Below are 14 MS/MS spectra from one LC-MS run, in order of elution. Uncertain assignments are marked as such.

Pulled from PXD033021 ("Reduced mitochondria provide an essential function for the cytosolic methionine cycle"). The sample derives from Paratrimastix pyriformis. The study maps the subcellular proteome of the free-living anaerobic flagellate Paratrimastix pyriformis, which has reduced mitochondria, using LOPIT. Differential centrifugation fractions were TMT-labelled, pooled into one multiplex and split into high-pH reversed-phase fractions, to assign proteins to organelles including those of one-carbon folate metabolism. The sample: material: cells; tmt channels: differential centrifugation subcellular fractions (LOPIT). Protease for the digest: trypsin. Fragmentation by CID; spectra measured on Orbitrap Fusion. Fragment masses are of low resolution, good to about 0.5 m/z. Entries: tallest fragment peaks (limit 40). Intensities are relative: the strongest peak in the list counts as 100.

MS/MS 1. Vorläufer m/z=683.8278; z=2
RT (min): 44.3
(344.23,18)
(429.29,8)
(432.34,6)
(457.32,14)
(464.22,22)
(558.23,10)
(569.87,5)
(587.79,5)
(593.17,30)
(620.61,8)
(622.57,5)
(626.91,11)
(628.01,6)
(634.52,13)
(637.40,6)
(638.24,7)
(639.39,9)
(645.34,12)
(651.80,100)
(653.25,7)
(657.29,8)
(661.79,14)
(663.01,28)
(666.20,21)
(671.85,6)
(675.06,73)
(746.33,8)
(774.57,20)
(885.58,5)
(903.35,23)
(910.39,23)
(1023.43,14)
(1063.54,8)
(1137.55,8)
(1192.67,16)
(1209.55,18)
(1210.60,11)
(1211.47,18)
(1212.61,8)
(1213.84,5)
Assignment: (tmt)-NITSEEC(cam)Q(deam)R, probability 99%
Marked peaks:
344.23 → b1
429.29 → a2
457.32 → b2
464.22 → y3
558.23 → b3
593.17 → y4
645.34 → b4
675.06 → prec-H2O^2+
774.57 → b5
885.58 → b6-H2O
903.35 → b6
910.39 → y7
1023.43 → y8
1063.54 → b7
1192.67 → b8

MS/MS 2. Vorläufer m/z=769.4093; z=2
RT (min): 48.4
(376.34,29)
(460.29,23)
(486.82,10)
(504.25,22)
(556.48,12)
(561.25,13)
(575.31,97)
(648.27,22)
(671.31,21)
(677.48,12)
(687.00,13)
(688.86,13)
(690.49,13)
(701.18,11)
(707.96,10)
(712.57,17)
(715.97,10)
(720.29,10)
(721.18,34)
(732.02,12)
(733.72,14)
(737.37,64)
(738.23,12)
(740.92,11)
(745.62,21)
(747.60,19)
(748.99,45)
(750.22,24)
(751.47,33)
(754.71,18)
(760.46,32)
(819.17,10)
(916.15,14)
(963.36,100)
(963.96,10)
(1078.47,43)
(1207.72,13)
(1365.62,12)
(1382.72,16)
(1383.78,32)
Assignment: (tmt)-TETSAEDAGAK(tmt), probability 99%
Marked peaks:
376.34 → y1
460.29 → b2
504.25 → y3
561.25 → b3
575.31 → y4
648.27 → b4
760.46 → prec-H2O^2+
963.36 → b7
1078.47 → y9

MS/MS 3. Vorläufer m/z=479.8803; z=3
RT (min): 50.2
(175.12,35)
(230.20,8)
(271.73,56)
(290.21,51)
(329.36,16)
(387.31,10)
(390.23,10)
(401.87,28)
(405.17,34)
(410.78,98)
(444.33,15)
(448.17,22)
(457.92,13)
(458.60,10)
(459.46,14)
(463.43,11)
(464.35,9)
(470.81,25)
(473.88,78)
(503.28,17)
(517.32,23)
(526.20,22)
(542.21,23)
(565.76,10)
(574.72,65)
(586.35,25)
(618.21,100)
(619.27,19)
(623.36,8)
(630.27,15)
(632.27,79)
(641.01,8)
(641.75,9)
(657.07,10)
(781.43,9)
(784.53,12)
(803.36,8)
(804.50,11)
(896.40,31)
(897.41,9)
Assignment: (tmt)-C(cam)LDYDHN(deam)DR, probability 99%
Marked peaks:
175.12 → y1
271.73 → y4^2+
290.21 → y2
329.36 → y5^2+
390.23 → b1
405.17 → y3
410.78 → y6^2+
473.88 → prec-H2O^3+
503.28 → b2
517.32 → b6^2+
542.21 → y4
565.76 → b7-H2O^2+
574.72 → b7^2+
618.21 → b3
619.27 → b3 iso1
623.36 → b8-H2O^2+
632.27 → b8^2+
781.43 → b4
896.40 → b5
897.41 → b5 iso1

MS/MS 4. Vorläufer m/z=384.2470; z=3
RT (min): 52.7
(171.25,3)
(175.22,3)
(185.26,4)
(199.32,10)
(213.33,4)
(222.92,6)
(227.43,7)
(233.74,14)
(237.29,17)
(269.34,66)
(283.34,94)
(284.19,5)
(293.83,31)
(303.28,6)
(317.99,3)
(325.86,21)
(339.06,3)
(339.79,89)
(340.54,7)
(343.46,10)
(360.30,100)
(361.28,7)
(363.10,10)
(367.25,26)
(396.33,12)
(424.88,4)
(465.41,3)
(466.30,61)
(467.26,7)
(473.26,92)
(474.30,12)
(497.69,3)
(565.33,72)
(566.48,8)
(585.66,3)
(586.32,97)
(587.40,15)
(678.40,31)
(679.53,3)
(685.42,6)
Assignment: (tmt)-HVVIIGQR, probability 99%
Marked peaks:
175.22 → y1
233.74 → b2^2+
237.29 → y4^2+
283.34 → b3^2+
293.83 → y5^2+
303.28 → y2
339.79 → b4^2+
343.46 → y6^2+
360.30 → y3
361.28 → y3 iso1
367.25 → b1
396.33 → b5^2+
424.88 → b6^2+
466.30 → b2
467.26 → b2 iso1
473.26 → y4
474.30 → y4 iso1
565.33 → b3
566.48 → b3 iso1
586.32 → y5
587.40 → y5 iso1
678.40 → b4
679.53 → b4 iso1
685.42 → y6

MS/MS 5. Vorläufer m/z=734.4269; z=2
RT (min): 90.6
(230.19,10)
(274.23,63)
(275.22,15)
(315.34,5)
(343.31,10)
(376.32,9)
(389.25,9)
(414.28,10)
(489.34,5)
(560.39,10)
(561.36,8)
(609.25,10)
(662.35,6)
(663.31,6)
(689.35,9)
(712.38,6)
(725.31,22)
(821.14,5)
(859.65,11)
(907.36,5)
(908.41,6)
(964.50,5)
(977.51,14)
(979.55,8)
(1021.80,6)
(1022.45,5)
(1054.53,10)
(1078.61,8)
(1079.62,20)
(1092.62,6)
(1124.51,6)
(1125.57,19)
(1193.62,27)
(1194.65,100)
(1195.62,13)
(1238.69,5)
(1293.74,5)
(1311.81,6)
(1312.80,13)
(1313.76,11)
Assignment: (tmt)-SYEGIEAIK(tmt), probability 80%; or another sequence or form, probability 20%
Marked peaks:
376.32 → y1
489.34 → y2
560.39 → y3
609.25 → b3
689.35 → y4
725.31 → prec-H2O^2+
859.65 → y6
908.41 → b6
979.55 → b7
1092.62 → b8

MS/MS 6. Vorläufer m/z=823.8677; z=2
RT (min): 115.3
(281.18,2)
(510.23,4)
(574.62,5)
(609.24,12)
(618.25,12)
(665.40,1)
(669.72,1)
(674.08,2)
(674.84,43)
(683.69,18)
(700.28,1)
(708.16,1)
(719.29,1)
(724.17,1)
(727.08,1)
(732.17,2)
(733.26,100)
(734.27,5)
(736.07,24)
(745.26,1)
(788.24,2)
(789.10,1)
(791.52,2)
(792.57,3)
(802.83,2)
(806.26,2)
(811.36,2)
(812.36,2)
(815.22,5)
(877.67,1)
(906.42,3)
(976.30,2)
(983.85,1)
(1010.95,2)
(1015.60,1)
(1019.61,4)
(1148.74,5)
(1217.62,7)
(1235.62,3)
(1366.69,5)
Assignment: (tmt)-GTNEC(cam)DIESMVY, probability 90%
Marked peaks:
281.18 → y2
906.42 → b6
1019.61 → b7
1148.74 → b8
1217.62 → b9-H2O
1235.62 → b9
1366.69 → b10

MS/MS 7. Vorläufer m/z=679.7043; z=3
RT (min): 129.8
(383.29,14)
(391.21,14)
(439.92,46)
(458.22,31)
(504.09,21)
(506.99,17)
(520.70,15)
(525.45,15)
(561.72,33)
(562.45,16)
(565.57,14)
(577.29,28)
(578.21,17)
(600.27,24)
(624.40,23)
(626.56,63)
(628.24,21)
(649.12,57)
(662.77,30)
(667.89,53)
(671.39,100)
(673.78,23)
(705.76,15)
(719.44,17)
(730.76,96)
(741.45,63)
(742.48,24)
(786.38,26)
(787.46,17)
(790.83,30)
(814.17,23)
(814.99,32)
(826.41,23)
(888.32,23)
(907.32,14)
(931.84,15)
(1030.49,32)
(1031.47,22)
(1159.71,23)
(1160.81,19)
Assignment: (tmt)-LN(deam)GIIHEDEWVNIVR, probability 95%
Marked peaks:
439.92 → b6^2+
458.22 → b2 or y7^2+
561.72 → b8^2+
600.27 → y5
626.56 → b9^2+
628.24 → b4
649.12 → y10^2+
673.78 → prec-H2O^3+
705.76 → y11^2+
719.44 → b10^2+
741.45 → b5
742.48 → b5 iso1
786.38 → y6
787.46 → y6 iso1
790.83 → y13^2+
826.41 → b12^2+
931.84 → b14^2+
1030.49 → y8
1031.47 → y8 iso1

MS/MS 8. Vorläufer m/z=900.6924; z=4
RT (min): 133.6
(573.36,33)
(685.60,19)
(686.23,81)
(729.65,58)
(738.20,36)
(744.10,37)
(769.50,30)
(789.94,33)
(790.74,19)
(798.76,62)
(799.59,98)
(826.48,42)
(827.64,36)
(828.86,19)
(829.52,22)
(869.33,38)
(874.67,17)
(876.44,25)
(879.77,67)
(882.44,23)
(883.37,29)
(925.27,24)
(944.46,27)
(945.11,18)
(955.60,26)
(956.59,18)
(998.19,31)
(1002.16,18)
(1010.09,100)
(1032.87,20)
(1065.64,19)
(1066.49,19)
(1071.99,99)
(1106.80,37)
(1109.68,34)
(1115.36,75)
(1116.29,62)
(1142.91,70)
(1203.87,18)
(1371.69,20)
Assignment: (tmt)-TDRGDHEENVTIPDWFSPASC(cam)EGPVSVLVR with an M+1 precursor, probability 90%
Marked peaks:
573.36 → y5
769.50 → y7
826.48 → y8
882.44 → b21^3+
925.27 → b22^3+
944.46 → y17-H2O^2+ or b23^3+
955.60 → y9
956.59 → y9 iso1
998.19 → b15^2+
1002.16 → y18^2+
1071.99 → b16^2+
1115.36 → b17^2+

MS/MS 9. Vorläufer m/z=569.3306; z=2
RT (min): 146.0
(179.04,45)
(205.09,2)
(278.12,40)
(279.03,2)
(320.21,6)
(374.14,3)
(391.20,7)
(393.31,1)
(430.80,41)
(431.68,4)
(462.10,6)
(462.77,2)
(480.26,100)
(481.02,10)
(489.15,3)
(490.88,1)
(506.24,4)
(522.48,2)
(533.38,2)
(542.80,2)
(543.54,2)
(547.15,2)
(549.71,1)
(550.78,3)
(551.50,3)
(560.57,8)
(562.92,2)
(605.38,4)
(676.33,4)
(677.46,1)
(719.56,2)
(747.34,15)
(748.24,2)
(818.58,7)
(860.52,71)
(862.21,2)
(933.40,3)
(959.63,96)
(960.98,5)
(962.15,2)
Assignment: (tmt)-YLVAALVC(cam), probability 99%
Marked peaks:
179.04 → y1
278.12 → y2
374.14 → y3-NH3
391.20 → y3
462.10 → y4
506.24 → b2
533.38 → y5
560.57 → prec-H2O^2+
605.38 → b3
676.33 → b4
677.46 → b4 iso1
747.34 → b5
748.24 → b5 iso1
860.52 → b6
959.63 → b7

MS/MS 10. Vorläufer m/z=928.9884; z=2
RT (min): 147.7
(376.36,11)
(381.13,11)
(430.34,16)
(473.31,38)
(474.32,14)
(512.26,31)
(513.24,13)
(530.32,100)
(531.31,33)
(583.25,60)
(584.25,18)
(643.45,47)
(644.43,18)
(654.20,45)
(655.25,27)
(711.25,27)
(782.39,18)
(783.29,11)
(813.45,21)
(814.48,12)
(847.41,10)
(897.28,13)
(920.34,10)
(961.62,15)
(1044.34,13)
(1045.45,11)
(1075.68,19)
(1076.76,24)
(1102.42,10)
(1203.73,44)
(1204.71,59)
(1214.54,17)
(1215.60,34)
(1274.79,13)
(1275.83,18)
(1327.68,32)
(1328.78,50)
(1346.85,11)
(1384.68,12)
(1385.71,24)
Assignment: (tmt)-C(triox)MAAGADFGLLGPK(tmt), probability 90%
Marked peaks:
376.36 → y1
381.13 → b1
473.31 → y2
474.32 → y2 iso1
512.26 → b2
513.24 → b2 iso1
530.32 → y3
531.31 → y3 iso1
583.25 → b3
584.25 → b3 iso1
643.45 → y4
644.43 → y4 iso1
654.20 → b4
711.25 → b5
782.39 → b6
783.29 → b6 iso1
813.45 → y6
814.48 → y6 iso1
897.28 → b7
1044.34 → b8
1045.45 → b8 iso1
1075.68 → y8
1203.73 → y10
1214.54 → b10
1274.79 → y11
1327.68 → b11
1328.78 → y12-NH3
1384.68 → b12

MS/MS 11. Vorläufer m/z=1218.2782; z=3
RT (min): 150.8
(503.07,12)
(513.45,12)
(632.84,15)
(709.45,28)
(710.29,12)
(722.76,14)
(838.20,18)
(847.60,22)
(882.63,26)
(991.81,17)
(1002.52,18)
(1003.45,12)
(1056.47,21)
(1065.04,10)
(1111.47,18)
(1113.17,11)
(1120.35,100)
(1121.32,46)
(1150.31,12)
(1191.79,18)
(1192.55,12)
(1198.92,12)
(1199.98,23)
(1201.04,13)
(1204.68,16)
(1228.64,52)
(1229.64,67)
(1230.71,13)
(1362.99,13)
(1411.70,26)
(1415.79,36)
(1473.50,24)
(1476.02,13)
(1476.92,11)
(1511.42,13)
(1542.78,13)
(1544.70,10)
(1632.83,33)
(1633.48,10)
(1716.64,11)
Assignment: unknown

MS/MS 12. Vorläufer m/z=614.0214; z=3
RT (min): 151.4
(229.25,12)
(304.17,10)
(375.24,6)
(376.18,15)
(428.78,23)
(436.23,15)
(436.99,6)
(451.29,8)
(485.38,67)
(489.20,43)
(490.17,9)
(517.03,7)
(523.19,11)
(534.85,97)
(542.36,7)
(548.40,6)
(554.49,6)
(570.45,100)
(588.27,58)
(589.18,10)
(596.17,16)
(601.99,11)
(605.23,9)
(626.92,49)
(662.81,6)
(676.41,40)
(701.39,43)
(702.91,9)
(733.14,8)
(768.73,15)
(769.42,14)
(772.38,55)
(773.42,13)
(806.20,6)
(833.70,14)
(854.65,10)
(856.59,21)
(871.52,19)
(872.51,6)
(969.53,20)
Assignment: (tmt)-NVLNDALVAIVNAER, probability 99%
Marked peaks:
304.17 → y2
375.24 → y3
428.78 → b6^2+
436.23 → y8^2+
485.38 → b7^2+
489.20 → y4
490.17 → y4 iso1
534.85 → b8^2+
570.45 → b9^2+
588.27 → y5
589.18 → y5 iso1
626.92 → b10^2+
676.41 → b11^2+
701.39 → y6
769.42 → b13^2+
772.38 → y7
773.42 → y7 iso1
833.70 → b14^2+
856.59 → b6
871.52 → y8
872.51 → y8 iso1
969.53 → b7

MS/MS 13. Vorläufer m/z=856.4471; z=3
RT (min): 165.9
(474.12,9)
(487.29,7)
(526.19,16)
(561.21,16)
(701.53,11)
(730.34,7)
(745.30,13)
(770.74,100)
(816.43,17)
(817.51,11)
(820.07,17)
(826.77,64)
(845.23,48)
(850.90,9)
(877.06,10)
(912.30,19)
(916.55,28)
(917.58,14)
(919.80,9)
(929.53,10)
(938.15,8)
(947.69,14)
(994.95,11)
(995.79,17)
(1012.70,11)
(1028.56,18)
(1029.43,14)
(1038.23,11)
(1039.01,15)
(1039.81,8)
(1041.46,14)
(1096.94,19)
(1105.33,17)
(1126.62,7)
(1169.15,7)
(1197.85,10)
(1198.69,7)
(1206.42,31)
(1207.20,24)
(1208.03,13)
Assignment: (tmt)-EQGSVGEPLYLDVLAALSQNGR and a sodium ion in place of a proton (+21.982 Da), position not fixed by the fragments, probability 90%
Marked peaks:
474.12 → y4
487.29 → b2
526.19 → b3-H2O
561.21 → y5
730.34 → b5
745.30 → y7
770.74 → b12^2+
816.43 → y8
817.51 → y8 iso1
820.07 → b13^2+
826.77 → y15^2+
916.55 → b7
917.58 → b7 iso1
919.80 → y17^2+
929.53 → y9
947.69 → b16^2+
1012.70 → y19^2+
1028.56 → y10
1029.43 → y10 iso1
1041.46 → y20^2+
1105.33 → y21^2+
1126.62 → b9

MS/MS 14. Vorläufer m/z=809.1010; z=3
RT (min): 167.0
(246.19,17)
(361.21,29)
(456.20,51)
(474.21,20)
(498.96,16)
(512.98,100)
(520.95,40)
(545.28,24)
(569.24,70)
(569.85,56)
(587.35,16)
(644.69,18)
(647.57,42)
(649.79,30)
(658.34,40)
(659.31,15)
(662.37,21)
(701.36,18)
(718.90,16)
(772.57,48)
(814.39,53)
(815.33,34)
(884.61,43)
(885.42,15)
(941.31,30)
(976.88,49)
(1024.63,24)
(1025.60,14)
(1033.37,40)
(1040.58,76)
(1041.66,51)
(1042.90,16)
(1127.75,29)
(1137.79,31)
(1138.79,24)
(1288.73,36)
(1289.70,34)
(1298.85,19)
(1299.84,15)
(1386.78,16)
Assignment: (tmt)-ELDIN(deam)PLLC(cam)SPDGILALDAR, probability 25%; or another sequence or form, probability 75%
Marked peaks:
246.19 → y2
361.21 → y3
474.21 → y4
520.95 → y10^2+
545.28 → y5
569.24 → b3-H2O
587.35 → b3
644.69 → y12^2+
649.79 → b9^2+
658.34 → y6
659.31 → y6 iso1
701.36 → y13^2+
884.61 → b14^2+
941.31 → b15^2+
976.88 → b16^2+
1033.37 → b17^2+
1040.58 → y10
1041.66 → y10 iso1
1127.75 → y11
1298.85 → b9
1299.84 → b9 iso1